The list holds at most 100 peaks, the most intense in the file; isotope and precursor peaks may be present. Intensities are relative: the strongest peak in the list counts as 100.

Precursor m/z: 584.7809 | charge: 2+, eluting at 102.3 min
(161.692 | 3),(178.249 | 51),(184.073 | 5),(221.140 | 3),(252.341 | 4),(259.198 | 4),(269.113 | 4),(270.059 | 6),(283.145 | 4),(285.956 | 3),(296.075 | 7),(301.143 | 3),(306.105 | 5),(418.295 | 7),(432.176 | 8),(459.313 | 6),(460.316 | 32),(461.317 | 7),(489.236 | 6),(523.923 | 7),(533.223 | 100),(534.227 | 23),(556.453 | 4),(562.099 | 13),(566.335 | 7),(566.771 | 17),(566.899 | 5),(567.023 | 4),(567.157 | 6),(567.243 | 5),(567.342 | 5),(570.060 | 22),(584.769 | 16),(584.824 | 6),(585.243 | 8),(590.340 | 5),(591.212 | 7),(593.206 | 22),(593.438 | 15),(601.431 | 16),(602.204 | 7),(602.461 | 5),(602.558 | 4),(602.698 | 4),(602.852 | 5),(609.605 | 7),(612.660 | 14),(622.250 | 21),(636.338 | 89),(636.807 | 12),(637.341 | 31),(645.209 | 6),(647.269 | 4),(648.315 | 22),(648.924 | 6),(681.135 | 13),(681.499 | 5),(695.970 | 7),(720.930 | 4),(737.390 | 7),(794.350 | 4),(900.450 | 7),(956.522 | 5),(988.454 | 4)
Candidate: FLDFITYSY, good, 85%
PTMs: none | Calculated mass: 1167.5488 Da | Share of listed intensity explained: 35% | Bonds covered: 3 of 8 | Protein match: V-type proton ATPase subunit d 1 (ATP6V0D1, P61421) | Taxon: Homo sapiens | Neutral mass: 1167.547 Da
Ion assignments: y2 at 269.113, y3 at 432.176, y4 at 533.223, y4+i at 534.227, b5 at 636.338, b5+i at 637.341, b6 at 737.390, b7 at 900.450

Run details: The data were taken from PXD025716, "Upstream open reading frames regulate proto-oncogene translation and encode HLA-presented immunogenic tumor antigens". Organism of origin: Homo sapiens. The peptides were measured without protease digestion. Fragmented by CID.